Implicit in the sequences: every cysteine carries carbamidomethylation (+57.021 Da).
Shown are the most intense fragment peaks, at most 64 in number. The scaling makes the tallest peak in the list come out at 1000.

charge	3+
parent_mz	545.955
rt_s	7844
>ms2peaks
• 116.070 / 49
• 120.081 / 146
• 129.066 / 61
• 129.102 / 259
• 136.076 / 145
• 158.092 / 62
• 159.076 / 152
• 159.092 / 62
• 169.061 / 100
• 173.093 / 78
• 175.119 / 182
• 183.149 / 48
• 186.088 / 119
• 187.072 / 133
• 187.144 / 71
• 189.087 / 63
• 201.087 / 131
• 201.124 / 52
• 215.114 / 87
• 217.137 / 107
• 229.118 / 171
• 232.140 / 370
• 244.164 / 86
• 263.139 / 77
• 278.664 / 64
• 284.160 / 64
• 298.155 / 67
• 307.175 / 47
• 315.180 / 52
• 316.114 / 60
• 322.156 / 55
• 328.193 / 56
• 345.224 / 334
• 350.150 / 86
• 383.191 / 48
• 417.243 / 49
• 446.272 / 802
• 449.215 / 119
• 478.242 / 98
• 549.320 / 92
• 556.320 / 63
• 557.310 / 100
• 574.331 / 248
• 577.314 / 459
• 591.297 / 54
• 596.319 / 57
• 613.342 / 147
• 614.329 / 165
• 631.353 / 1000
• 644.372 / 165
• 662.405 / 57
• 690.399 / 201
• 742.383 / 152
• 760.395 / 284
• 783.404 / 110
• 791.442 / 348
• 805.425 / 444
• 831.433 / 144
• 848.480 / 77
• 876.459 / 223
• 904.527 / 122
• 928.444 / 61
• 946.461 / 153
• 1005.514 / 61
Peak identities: [(175.119, "y1"), (232.140, "y2"), (345.224, "y3"), (446.272, "y4"), (574.331, "y5"), (631.353, "y6"), (760.395, "y7"), (831.433, "y8"), (946.461, "y9"), (315.180, "b2"), (158.092, "b2^2"), (478.242, "b3"), (577.314, "b4"), (690.399, "b5"), (805.425, "b6"), (876.459, "b7"), (215.114, "y2-NH3"), (556.320, "y5-H2O"), (557.310, "y5-NH3"), (278.664, "y5-H2O^2"), (613.342, "y6-H2O"), (614.329, "y6-NH3"), (307.175, "y6-H2O^2"), (742.383, "y7-H2O"), (928.444, "y9-H2O"), (298.155, "b2-NH3"), (549.320, "a4"), (662.405, "a5"), (159.076, "DA-CO internal"), (173.093, "AE-CO internal"), (186.088, "GQ internal"), (187.072, "DA internal"), (201.087, "AE internal"), (201.124, "ID-CO internal"), (229.118, "ID internal"), (263.139, "YV internal"), (316.114, "DAE internal"), (322.156, "WY-CO internal"), (350.150, "WY internal"), (449.215, "WYV internal"), (136.076, "Y immonium"), (159.092, "W immonium")]
Top candidate: KWYVIDAEGQTLGR
Posterior probability: 0.99
Other contenders: none found
Mods: none
Elemental formula: C74H114N20O22
Calculated monoisotopic mass: 1634.8417 Da
Intensity explained: 78%
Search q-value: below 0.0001
Protein: Large ribosomal subunit protein uL13 (rplM, Q99S51)
Residues: 15-28
Protein's organism: Staphylococcus aureus

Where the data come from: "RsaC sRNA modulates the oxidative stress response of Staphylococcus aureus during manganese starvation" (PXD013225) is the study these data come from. organism=Staphylococcus aureus. Sample conditions: material: cytoplasmic proteins; method: label-free nanoLC-MS/MS. The proteins underwent trypsin digestion.